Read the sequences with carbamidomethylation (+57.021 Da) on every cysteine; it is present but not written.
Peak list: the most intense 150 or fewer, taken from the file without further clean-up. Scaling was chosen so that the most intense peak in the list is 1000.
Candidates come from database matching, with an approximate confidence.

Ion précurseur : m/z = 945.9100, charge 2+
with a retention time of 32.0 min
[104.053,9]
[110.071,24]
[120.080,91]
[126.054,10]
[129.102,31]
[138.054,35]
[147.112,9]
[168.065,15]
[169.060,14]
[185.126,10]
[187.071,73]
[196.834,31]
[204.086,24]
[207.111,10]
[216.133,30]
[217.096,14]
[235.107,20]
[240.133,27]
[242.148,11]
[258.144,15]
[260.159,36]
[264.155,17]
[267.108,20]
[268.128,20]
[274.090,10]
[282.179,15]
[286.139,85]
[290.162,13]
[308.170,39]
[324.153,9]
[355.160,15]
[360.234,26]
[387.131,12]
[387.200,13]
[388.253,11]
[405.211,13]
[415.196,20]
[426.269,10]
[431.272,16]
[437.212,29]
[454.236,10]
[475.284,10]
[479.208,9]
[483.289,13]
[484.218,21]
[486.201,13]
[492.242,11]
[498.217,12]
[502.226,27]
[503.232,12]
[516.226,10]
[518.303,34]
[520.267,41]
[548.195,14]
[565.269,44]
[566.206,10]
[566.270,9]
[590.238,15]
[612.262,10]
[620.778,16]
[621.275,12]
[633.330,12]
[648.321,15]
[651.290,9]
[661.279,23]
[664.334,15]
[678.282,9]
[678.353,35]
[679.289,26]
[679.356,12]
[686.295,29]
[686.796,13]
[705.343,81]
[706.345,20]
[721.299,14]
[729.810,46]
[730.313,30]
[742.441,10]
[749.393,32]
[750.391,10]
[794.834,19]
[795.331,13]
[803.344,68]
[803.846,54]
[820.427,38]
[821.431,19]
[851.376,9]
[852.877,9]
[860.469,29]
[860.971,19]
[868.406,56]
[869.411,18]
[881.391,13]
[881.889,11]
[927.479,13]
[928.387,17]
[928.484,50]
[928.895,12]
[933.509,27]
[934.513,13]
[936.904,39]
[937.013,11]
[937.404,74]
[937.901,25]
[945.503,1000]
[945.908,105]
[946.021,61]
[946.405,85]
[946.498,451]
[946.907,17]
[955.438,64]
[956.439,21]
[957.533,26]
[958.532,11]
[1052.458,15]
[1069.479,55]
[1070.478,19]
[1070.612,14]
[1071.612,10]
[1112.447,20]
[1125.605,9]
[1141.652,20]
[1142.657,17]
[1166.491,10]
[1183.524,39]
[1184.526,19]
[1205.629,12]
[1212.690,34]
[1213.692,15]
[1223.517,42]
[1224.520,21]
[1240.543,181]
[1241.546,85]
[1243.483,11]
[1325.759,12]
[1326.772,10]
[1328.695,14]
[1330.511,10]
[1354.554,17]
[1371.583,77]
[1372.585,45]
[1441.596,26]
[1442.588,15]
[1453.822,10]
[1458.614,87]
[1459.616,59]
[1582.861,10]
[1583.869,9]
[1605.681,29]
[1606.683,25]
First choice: EGVFSMGNNSYGQCGRK (confidence 0.99)
Modifications: only the fixed ones
Formula: C77H119N25O27S2
Theoretical neutral mass: 1889.8149 Da
Protein's organism: Homo sapiens
Precursor neutral mass: 1889.805 Da
Peak annotations:
1240.543 y11
945.908 p²⁺
120.080 F immonium
1458.614 y13
1241.546 y11 M+1
946.405 p²⁺ M+1
286.139 b3
705.343 y6
937.404 p-NH3²⁺
187.071 b2
803.344 y14²⁺
955.438 y8
1459.616 y13 M+1
868.406 y7
1069.479 y9
803.846 y14²⁺ M+1
729.810 y13²⁺
1223.517 y11-NH3
520.267 y4
936.904 p-H2O²⁺
1183.524 y10
129.102 y1-H2O
730.313 y13²⁺ M+1
1605.681 y14
686.295 y12²⁺
502.226 b5-H2O
360.234 y3
1441.596 y13-NH3
1606.683 y14 M+1
937.901 p-NH3²⁺ M+1
956.439 y8 M+1
1224.520 y11-NH3 M+1
706.345 y6 M+1
415.196 b4-H2O
268.128 b3-H2O
235.107 internal FS
1070.478 y9 M+1
1184.526 y10 M+1
794.834 y14-NH3²⁺
869.411 y7 M+1
946.907 p²⁺ M+2
620.778 y11²⁺
648.321 y5
1442.588 y13-NH3 M+1
258.144 a3
1052.458 y9-NH3
217.096 internal FS-H2O
721.299 y13-NH3²⁺
169.060 b2-H2O
795.331 y14-NH3²⁺ M+1
686.796 y12²⁺ M+1
881.391 y16²⁺
621.275 y11²⁺ M+1
503.232 b5-H2O M+1
881.889 y16²⁺ M+1
207.111 internal FS-CO
1166.491 y10-NH3
612.262 y11-NH3²⁺
851.376 y7-NH3
104.053 M immonium
852.877 y15²⁺
147.112 y1

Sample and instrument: Sample origin: Homo sapiens. Recorded for this sample: strain: HEK293; material: cells; extract: total proteome; method: SILAC labelling; fraction: 11. Digestion was done with trypsin. Frag. method: HCD.